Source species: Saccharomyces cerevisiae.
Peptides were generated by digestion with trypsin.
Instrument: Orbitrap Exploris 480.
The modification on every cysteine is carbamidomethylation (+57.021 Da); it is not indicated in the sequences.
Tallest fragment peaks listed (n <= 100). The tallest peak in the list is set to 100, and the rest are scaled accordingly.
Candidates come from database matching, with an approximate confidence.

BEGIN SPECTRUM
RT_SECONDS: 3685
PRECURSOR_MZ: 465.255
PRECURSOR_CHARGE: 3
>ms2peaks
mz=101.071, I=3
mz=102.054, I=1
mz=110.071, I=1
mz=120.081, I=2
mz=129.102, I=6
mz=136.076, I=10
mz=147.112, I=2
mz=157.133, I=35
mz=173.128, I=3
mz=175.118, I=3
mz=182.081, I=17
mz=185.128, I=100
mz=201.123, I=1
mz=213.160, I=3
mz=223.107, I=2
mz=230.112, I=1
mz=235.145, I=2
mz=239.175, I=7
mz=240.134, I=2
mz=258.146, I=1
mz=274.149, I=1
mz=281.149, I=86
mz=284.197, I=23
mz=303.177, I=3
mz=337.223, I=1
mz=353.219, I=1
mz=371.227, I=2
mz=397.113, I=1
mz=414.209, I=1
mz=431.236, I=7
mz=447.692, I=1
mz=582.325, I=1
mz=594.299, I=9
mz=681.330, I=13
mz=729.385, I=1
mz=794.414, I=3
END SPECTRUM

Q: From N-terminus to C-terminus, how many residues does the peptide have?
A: Residues: 11.

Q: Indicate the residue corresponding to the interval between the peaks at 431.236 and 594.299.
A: The two peaks differ by 163.063; this matches tyrosine (Y), residue mass 163.063.

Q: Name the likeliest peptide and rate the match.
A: EKLTQLSYQQR, probability 0.99

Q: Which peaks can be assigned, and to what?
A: y5 at 681.330, imm. Y at 136.076, y4 at 594.299, y3 at 431.236, y2 at 303.177, y6 at 794.414, y1 at 175.118, imm. Q at 101.071, b3 at 371.227, b2-H2O at 240.134, b3-H2O at 353.219, b2 at 258.146, b5-H2O at 582.325, y3-NH3 at 414.209, a1 at 102.054

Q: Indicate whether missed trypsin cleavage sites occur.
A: Total missed: 1 (after K2).